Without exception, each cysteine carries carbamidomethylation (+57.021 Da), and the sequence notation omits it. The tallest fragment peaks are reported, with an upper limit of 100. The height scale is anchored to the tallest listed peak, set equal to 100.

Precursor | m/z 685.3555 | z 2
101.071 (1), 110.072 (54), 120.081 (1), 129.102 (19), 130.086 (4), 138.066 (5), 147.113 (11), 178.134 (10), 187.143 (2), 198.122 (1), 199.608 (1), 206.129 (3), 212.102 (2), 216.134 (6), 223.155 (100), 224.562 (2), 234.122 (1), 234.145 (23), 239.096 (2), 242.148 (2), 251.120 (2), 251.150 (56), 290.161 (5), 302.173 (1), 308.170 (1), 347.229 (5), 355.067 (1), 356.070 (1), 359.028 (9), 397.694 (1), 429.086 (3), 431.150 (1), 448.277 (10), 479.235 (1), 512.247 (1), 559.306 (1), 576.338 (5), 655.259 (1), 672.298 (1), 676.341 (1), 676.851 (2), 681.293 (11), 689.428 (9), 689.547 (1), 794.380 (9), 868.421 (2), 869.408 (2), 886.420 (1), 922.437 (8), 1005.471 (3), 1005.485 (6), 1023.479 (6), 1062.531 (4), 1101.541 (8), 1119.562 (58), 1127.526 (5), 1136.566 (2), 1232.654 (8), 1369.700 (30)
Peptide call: HIGGNSDLQTLSK (near certain)
Chemical formula: C57H96N18O21 | Bonds covered: 10 of 12 | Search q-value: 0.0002 | Stretches of unproven order: G4-N5, S6-D7
Fragment assignments:
147.113 → y(1)
234.145 → y(2)
347.229 → y(3)
448.277 → y(4)
576.338 → y(5)
1062.531 → y(10)
1119.562 → y(11)
1232.654 → y(12)
251.150 → b(2)
308.170 → b(3)
479.235 → b(5)
681.293 → b(7)
794.380 → b(8)
397.694 → b(8)(2+)
922.437 → b(9)
1023.479 → b(10)
512.247 → b(10)(2+)
1136.566 → b(11)
129.102 → y(1)-H2O
130.086 → y(1)-NH3
216.134 → y(2)-H2O
559.306 → y(5)-NH3
1101.541 → y(11)-H2O
290.161 → b(3)-H2O
1005.471 → b(10)-H2O
223.155 → a(2)
676.851 → precursor-NH3(2+)
1369.700 → precursor
242.148 → internal LQ
302.173 → internal TLS
101.071 → imm(Q)
110.072 → imm(H)

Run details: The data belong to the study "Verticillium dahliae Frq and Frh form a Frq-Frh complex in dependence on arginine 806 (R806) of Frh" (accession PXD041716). In terms of species, the sample is from Verticillium dahliae JR2. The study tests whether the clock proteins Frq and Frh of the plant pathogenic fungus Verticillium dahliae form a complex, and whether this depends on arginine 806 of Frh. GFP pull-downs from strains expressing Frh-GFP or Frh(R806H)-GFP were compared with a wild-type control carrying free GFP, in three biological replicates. Mycelia grown 2 days in simulated xylem medium in light; GFP-trap pull-down; chloroform-methanol extraction; trypsin digestion with RapiGest; StageTip cleanup; LC-MS/MS on Q Exactive HF (HCD); MaxQuant/Perseus label-free analysis. Experimental condition: strain: JR2; material: mycelium; medium: simulated xylem medium; time: 2 days; extract: GFP pull-down eluate. The protease used was trypsin. The instrument was Q Exactive HF. These are deconvoluted peaks, so an ion of higher charge, the precursor included, can appear at its 1+ m/z.